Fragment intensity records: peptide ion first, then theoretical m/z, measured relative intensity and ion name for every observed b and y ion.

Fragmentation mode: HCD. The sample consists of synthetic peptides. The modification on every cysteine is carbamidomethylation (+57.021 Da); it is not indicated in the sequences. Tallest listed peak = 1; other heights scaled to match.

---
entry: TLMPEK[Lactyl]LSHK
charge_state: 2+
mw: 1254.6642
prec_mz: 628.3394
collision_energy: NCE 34
mz: [147.113, 215.139, 284.172, 346.180, 371.204, 455.753, 484.288, 521.273, 684.404, 813.446, 910.499, 1041.540]
intensity: [0.15, 0.86, 0.04, 0.03, 0.10, 0.38, 0.05, 0.16, 0.09, 0.11, 1.00, 0.27]
assignment: ["y1", "b2", "y2", "b3", "y3", "y7++", "y4", "y8++", "y5", "y6", "y7", "y8"]

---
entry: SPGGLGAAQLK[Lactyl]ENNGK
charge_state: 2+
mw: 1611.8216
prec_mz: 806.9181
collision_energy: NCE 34
mz: [147.113, 185.092, 469.241, 611.315, 761.379, 763.402, 852.457, 874.463, 1002.521]
intensity: [0.13, 0.03, 0.39, 0.16, 0.61, 0.12, 0.05, 0.67, 1.00]
assignment: ["y1", "b2", "b6", "b8", "y6", "y15++", "b10", "y7", "y8"]

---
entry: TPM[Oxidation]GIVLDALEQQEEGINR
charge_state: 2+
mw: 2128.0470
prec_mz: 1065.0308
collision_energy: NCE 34
mz: [175.119, 199.108, 289.162, 346.143, 402.246, 403.165, 459.267, 516.249, 588.310, 615.317, 717.353, 728.401, 843.428, 845.411, 973.470, 1102.512, 1215.596, 1286.634, 1401.661, 1514.745, 1613.813, 1726.897, 1783.918]
intensity: [0.26, 0.15, 0.13, 0.06, 0.04, 0.60, 0.46, 0.49, 0.22, 0.14, 0.17, 0.05, 0.07, 0.18, 0.32, 0.44, 0.41, 0.92, 0.94, 1.00, 0.80, 0.07, 0.24]
assignment: ["y1", "b2", "y2", "b3", "y3", "b4", "y4", "b5", "y5", "b6", "y6", "b7", "b8", "y7", "y8", "y9", "y10", "y11", "y12", "y13", "y14", "y15", "y16"]

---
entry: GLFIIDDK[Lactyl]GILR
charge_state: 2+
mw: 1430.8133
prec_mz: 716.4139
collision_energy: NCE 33
mz: [171.113, 175.119, 288.203, 318.181, 401.287, 431.265, 458.309, 501.285, 544.349, 658.425, 773.452, 888.479, 1001.563, 1114.647, 1261.715]
intensity: [0.12, 0.13, 0.09, 0.59, 0.02, 0.13, 0.12, 0.02, 0.01, 0.32, 0.27, 0.63, 1.00, 0.28, 0.09]
assignment: ["b2", "y1", "y2", "b3", "y3", "b4", "y4", "y8++", "b5", "y5", "y6", "y7", "y8", "y9", "y10"]

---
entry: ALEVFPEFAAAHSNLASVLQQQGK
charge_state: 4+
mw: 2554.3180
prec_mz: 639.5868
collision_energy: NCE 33
mz: [147.113, 185.128, 314.171, 413.239, 460.251, 560.308, 588.310, 701.394, 887.495, 998.516]
intensity: [0.58, 1.00, 0.97, 0.38, 0.51, 0.28, 0.46, 0.67, 0.48, 0.25]
assignment: ["y1", "b2", "b3", "b4", "y4", "b5", "y5", "y6", "y8", "y19++"]

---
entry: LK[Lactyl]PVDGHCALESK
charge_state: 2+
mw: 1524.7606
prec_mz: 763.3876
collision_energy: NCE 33
mz: [147.113, 234.145, 314.207, 363.187, 707.339, 901.420]
intensity: [0.32, 0.27, 1.00, 0.05, 0.05, 0.12]
assignment: ["y1", "y2", "b2", "y3", "y6", "y8"]